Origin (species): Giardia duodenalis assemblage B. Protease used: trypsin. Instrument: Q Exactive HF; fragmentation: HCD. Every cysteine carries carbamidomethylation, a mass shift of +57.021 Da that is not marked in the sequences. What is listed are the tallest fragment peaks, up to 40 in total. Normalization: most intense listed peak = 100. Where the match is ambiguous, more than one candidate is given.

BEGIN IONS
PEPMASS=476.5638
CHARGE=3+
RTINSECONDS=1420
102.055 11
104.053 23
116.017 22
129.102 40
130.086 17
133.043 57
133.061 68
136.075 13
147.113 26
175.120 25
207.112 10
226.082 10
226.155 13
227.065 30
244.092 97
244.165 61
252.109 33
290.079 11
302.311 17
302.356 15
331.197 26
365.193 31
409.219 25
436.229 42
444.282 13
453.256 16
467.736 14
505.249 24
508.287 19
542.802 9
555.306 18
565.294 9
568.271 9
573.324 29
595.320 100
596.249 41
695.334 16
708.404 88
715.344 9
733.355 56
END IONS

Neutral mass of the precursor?
The m/z less the proton mass (1.00728), all multiplied by 3, is 1426.670 Da.

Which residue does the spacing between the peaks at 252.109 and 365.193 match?
Gap: 113.084 | Match: leucine or isoleucine (L/I) | Residue mass: 113.084

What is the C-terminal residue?
Lysine, symbol K.

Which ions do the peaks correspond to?
102.055 (imm E) | 129.102 (y(1)-H2O) | 130.086 (y(1)-NH3) | 133.043 (imm C(cam)) | 147.113 (y(1)) | 226.155 (y(2)-H2O) | 244.165 (y(2)) | 252.109 (b(2)) | 331.197 (y(3)) | 365.193 (b(3)) | 436.229 (b(4)) | 444.282 (y(4)) | 573.324 (y(5)) | 695.334 (b(6)) | 715.344 (y(6)-H2O) | 733.355 (y(6))

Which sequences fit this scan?
NHIACVCELSPK
Probability: 0.99
Close rivals: n/a
Probable co-eluting peptide: DQLSVYAR, charge 2, m/z 476.25; its peaks: 175.120 (y(1)) | 244.092 (b(2)) | 409.219 (y(3)) | 508.287 (y(4)) | 595.320 (y(5)) | 708.404 (y(6))